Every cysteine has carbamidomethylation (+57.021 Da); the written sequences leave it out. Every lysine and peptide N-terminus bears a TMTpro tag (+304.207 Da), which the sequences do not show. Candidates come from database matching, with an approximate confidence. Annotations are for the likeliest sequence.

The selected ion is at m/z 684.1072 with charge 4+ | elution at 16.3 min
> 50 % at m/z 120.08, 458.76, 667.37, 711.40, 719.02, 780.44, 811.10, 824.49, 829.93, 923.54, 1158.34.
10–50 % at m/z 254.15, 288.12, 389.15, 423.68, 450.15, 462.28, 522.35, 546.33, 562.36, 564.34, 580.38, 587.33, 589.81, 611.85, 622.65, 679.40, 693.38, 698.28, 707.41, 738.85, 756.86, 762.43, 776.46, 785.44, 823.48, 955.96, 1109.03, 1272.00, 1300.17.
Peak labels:
- y5^2, 458.76
- y7^2, 589.81
- b3, 564.34
- b4, 711.40
- b5, 824.49
- b6, 923.54
- y2-17, 562.36
- y4-17, 762.43
- b3-18, 546.33
- b4-18, 693.38
- immonium F, 120.08
Peptide call: TGTFIVIDAMMAMMHAEQK
Estimated probability: 0.90
Other contenders: none
Modifications: only the fixed ones; Formula: C107[13C]14H199N25[15N]4O33S4; Monoisotopic mass: 2732.4019 Da; Explained intensity: 30%; Backbone bonds with an ion: 6 of 18; Protein match: Receptor-type tyrosine-protein phosphatase epsilon (PTPRE, P23469); Location: 342-360; Organism: Homo sapiens; Neutral mass: 2732.400 Da; Order not shown by the fragments: T1-T3, I7-A12, H15-K19

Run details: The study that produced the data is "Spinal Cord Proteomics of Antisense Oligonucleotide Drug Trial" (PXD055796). Organism of origin: Homo sapiens. Recorded for this sample: run type: fraction series; material: spinal cord tissue; extract: high-pH reversed-phase peptide fraction; fraction: 43. Peptides were produced with trypsin as the protease. Acquired on Orbitrap Astral with HCD.